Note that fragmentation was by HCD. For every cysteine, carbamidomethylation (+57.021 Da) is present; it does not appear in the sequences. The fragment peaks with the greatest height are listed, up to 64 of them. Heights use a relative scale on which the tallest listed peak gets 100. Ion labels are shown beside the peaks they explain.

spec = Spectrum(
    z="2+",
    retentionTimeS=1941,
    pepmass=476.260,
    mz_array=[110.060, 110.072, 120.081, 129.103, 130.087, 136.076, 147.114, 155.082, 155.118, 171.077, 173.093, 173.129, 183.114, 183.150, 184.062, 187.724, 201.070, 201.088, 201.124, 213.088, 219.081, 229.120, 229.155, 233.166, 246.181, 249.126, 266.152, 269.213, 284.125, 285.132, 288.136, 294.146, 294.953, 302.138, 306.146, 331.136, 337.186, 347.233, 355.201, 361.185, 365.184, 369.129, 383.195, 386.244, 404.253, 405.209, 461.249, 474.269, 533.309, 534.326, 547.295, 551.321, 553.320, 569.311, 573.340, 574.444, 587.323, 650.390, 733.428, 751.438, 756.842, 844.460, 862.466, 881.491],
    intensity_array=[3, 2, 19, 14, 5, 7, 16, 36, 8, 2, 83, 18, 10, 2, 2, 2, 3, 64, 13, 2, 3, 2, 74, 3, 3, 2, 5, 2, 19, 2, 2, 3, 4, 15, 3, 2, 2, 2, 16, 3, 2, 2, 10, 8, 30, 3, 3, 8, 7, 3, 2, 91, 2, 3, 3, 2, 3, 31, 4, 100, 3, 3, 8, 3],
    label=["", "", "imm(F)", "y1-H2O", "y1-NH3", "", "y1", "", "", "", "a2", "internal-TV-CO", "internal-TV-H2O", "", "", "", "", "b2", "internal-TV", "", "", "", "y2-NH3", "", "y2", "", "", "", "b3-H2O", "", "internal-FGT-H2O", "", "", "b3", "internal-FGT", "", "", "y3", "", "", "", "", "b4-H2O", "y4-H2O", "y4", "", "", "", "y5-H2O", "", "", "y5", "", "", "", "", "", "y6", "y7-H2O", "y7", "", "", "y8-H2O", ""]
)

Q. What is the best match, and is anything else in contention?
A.
* AETVFGTVK, 99%

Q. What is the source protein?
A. Phosphatidate phosphatase LPIN3 (LPIN3, Q9BQK8), residues 8 to 16.